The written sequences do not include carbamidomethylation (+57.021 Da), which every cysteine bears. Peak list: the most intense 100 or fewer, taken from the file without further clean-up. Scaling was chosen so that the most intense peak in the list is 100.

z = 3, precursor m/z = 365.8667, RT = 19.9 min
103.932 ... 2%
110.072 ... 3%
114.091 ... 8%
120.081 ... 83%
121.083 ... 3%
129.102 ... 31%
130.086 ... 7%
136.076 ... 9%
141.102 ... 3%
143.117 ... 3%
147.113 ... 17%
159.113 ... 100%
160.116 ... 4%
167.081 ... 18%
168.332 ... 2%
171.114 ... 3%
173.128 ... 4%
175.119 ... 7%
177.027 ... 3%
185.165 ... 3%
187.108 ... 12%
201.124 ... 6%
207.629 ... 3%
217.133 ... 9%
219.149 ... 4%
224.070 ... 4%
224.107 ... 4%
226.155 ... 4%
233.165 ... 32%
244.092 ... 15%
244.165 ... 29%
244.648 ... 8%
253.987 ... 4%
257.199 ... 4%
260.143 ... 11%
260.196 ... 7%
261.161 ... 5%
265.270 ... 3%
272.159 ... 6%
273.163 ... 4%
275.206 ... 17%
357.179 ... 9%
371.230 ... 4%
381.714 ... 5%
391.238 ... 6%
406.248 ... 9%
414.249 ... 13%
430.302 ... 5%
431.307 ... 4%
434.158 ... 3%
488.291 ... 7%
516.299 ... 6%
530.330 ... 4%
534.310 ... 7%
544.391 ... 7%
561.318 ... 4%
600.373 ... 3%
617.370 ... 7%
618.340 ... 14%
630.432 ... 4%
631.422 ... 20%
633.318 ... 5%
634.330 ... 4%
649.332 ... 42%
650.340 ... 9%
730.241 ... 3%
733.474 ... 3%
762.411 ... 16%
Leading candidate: SVFLDQMKK
Assignment confidence: firm, 99%
Lower-ranked matches: -
Explained intensity: 61%; Cleavages seen: 7 of 8; From protein: eIF5-mimic protein 1 (BZW2, Q9Y6E2); Location: 392-400; Organism: Homo sapiens; Residues whose order the peaks leave open: S1-V2
Peaks accounted for: 159.11 -> a2+, 120.08 -> imm F, 649.33 -> y5+, 233.17 -> int FL-CO, 129.10 -> y1-H2O+, 147.11 -> y1+, 275.21 -> y2+, 762.41 -> y6+, 244.09 -> int DQ, 187.11 -> b2+, 260.14 -> int MK, 406.25 -> y3+, 650.34 -> y5+ 13C, 357.18 -> int LDQ, 534.31 -> y4+, 130.09 -> y1-NH3+, 516.30 -> y4-H2O+, 261.16 -> int FL, 381.71 -> y6++, 160.12 -> a2+ 13C, 257.20 -> y2-H2O+, 121.08 -> imm F 13C

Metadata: Derived from Homo sapiens. Sample conditions: strain: HEK293T; material: cell lysate immunoprecipitate; genotype: Flag-DCLK1 overexpression; extract: co-immunoprecipitation. Enzyme used for proteolysis: trypsin. The fragmentation method was HCD, and the measurements were made on Q Exactive Plus.